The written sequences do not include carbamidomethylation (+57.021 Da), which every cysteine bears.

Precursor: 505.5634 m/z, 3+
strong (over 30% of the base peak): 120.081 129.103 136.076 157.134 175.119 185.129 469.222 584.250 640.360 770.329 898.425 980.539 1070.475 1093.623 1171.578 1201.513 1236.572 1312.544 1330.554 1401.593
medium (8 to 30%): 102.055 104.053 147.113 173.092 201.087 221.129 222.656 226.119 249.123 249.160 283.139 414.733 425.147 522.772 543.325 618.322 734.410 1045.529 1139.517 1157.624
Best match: LAEMGDKWDYMR (99%)
PTMs: none
Formula: C66H99N17O20S2
Calculated mass: 1513.6694 Da
Error: -0.7 ppm
Intensity explained: 56%
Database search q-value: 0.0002
Source protein: Carbamoyl phosphate synthase arginine-specific large chain (Tb05.6E7.720, Q57U86)
Residues: 776-787
Taxon: Trypanosoma brucei
Order taken from the database: G5-D6, Y10-M11
Peak identities: 102.06: imm E; 104.05: imm M; 136.08: imm Y; 157.13: a2; 173.09: internal AE-CO; 175.12: y1; 185.13: b2; 201.09: internal AE; 469.22: y3; 584.25: y4; 770.33: y5; 898.43: y6; 1070.48: y8; 1201.51: y9; 1312.54: y10-H2O; 1330.55: y10; 1401.59: y11

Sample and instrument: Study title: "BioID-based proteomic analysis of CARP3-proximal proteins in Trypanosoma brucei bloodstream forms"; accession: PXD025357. Taxon: Trypanosoma brucei. The sample: material: cells; time: bloodstream form. Proteins were subjected to digestion with trypsin. Source instrument: Q Exactive. Note that fragments of known charge are reported as if singly charged.